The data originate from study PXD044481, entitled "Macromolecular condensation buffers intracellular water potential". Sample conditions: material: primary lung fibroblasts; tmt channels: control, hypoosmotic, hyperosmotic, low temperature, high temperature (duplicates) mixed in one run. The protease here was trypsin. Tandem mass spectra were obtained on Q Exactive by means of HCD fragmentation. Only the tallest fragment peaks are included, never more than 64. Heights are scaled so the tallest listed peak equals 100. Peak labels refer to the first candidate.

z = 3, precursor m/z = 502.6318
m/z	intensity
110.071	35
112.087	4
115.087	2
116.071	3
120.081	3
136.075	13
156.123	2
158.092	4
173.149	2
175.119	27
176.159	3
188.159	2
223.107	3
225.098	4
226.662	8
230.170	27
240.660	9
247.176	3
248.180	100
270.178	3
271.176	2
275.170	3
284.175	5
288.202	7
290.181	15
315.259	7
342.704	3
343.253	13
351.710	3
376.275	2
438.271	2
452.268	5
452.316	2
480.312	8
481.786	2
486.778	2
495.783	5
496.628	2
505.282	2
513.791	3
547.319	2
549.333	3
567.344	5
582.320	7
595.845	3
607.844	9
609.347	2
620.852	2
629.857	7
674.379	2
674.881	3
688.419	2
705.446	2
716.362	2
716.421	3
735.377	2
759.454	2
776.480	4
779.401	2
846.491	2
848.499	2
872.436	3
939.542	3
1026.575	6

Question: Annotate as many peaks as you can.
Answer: 376.275 -> y1 | 776.480 -> y4 | 939.542 -> y5 | 1026.575 -> y6 | 513.791 -> y6^2 | 582.320 -> y7^2 | 343.253 -> b1 | 480.312 -> b2 | 240.660 -> b2^2 | 567.344 -> b3 | 284.175 -> b3^2 | 759.454 -> y4-NH3 | 505.282 -> y6-NH3^2 | 549.333 -> b3-H2O | 275.170 -> b3-H2O^2 | 315.259 -> a1 | 452.316 -> a2 | 496.628 -> parent-H2O^3 | 110.071 -> imm H | 136.075 -> imm Y | 230.170 -> whole tag

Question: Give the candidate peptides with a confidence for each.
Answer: (tmt)-LHSYWTLK(tmt), probability 98%

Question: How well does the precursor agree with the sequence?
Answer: Error -4.8 ppm vs. calculated m/z 502.6342.